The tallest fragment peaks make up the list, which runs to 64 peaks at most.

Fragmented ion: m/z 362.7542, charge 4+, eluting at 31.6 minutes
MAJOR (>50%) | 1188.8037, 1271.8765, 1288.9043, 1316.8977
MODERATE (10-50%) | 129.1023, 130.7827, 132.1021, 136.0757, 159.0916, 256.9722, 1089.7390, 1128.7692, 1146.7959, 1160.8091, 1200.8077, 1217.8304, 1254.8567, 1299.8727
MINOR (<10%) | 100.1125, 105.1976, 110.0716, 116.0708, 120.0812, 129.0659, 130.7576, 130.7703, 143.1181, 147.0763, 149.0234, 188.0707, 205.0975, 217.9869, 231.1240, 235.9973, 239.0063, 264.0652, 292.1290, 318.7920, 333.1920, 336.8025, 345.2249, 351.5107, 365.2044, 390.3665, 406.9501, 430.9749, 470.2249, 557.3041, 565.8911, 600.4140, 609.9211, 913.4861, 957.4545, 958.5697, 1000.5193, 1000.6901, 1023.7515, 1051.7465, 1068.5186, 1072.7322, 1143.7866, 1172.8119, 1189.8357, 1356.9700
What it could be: {"KHKRKKVKLAVL": "90%"}
Molecular formula: C67H126N22O13
Theoretical neutral mass: 1446.9875 Da
Error: +0.2 ppm
Matched intensity: 42%
Backbone bonds with an ion: 3 of 11
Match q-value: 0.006
Protein: Ubiquitin-ribosomal protein eS31 fusion protein (RPS27A, P62979)
Position in protein: 92-103
Neutral mass: 1446.988 Da
Order not shown by the fragments: K1-L9
Fragment annotation: {"imm(H)": 110.07, "y1": 132.10, "b10-H2O++": 600.41, "b9-H2O": 1128.77, "b9": 1146.80, "a10": 1189.84, "b10-NH3": 1200.81, "b10": 1217.83, "a11": 1288.90, "b11-NH3": 1299.87, "b11": 1316.90}

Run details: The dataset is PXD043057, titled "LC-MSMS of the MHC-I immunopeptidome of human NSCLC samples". The sample analysed here came from Homo sapiens. Recorded for this sample: material: lung tumor tissue; clinical group: non-small cell lung carcinoma; extract: MHC class I immunoprecipitation (W6/32), eluted peptides. Prep note: protease digestion skipped. Measurements were performed with orbitrap as the instrument.